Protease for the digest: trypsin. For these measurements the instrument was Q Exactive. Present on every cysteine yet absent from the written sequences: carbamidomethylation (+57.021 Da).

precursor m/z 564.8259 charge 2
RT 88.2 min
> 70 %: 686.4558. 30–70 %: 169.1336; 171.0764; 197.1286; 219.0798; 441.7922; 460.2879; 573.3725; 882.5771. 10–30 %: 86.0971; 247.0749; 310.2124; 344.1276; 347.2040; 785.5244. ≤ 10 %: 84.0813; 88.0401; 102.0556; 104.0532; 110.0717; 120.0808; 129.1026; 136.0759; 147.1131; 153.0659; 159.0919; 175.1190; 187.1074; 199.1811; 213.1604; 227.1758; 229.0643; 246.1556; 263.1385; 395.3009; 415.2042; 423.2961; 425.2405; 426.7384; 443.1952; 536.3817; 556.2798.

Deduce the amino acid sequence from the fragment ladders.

Precursor record: m/z 564.8259 | charge 2+ | neutral mass 1127.637 Da.

y series, read from the C-terminus, beginning at water plus a proton (19.018):
y1 175.1190: +156.1012 = R
y2 246.1556: +71.0366 = A
y3 347.2040: +101.0484 = T
y4 460.2879: +113.0839 = L/I
y5 573.3725: +113.0846 = L/I
y6 686.4558: +113.0833 = L/I
y7 785.5244: +99.0686 = V
y8 882.5771: +97.0527 = P
What is left from the last y ion to MH+: 246.07 = a gap, perhaps D + M

Reading from the N-terminal end, the b series starts at a proton (1.007):
b2 247.0749: +246.0676 = a gap, perhaps D + M
b3 344.1276: +97.0527 = P
b4 443.1952: +99.0676 = V
b5 556.2798: +113.0846 = L/I

Combined: <gap 246.0676>PVLLLTAR. These steps give only the mass of each gap. L is written for L/I.

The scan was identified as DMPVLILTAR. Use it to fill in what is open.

DM weighs 246.067, for the gap of 246.0676.
The whole peptide comes to 1127.637 Da, against 1127.637 measured.

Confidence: secure
Matched peaks: 175.1190 (y1), 246.1556 (y2), 347.2040 (y3), 460.2879 (y4), 573.3725 (y5), 686.4558 (y6), 785.5244 (y7), 882.5771 (y8), 441.7922 (y8 2+), 247.0749 (b2), 344.1276 (b3), 443.1952 (b4), 556.2798 (b5), 229.0643 (b2-H2O), 88.0401 (a1), 219.0798 (a2), 415.2042 (a4), 169.1336 (internal PV-CO), 197.1286 (internal PV), 199.1811 (internal LI-CO), 213.1604 (internal VL), 227.1758 (internal LI), 310.2124 (internal PVL), 423.2961 (internal PVLI), 536.3817 (internal PVLIL), 86.0971 (imm(L/I)), 104.0532 (imm(M))